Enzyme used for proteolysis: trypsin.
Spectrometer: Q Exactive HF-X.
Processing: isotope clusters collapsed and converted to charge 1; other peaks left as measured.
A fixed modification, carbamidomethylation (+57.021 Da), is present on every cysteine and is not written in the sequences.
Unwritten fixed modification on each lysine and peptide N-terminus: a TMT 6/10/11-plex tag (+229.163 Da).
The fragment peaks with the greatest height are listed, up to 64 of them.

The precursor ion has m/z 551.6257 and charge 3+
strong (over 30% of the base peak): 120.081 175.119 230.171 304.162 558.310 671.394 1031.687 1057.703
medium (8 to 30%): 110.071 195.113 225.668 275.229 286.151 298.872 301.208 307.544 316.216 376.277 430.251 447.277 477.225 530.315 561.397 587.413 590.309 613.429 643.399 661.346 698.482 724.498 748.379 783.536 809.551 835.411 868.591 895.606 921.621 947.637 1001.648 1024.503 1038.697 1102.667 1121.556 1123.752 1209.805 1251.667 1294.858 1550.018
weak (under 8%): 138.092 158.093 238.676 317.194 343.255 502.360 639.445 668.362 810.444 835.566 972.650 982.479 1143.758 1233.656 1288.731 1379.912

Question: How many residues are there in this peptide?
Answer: It contains 13 residues.

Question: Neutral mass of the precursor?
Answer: 1651.855 Da, obtained as 3 × (m/z − 1.00728).

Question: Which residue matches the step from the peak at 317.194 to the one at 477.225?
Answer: Subtraction gives 160.031, which matches the residue mass of cysteine (C) with carbamidomethylation (160.031).

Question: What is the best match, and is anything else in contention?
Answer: AEQLFSSALCAAR
Confidence: firm, 99%

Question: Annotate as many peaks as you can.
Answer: {"y1": 175.119, "y3": 317.194, "y4": 477.225, "y5": 590.309, "y6": 661.346, "y7": 748.379, "y8": 835.411, "y9": 982.479, "b1": 301.208, "b2": 430.251, "b3": 558.310, "b4": 671.394, "y1-NH3": 158.093, "a3": 530.315, "a4": 643.399, "Imm-F": 120.081, "intact tag": 230.171}

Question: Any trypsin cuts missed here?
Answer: Count: 0.

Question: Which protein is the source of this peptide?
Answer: Chronophin (PDXP, Q96GD0), residues 82 to 94.

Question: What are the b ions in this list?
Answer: b1, b2, b3 and b4.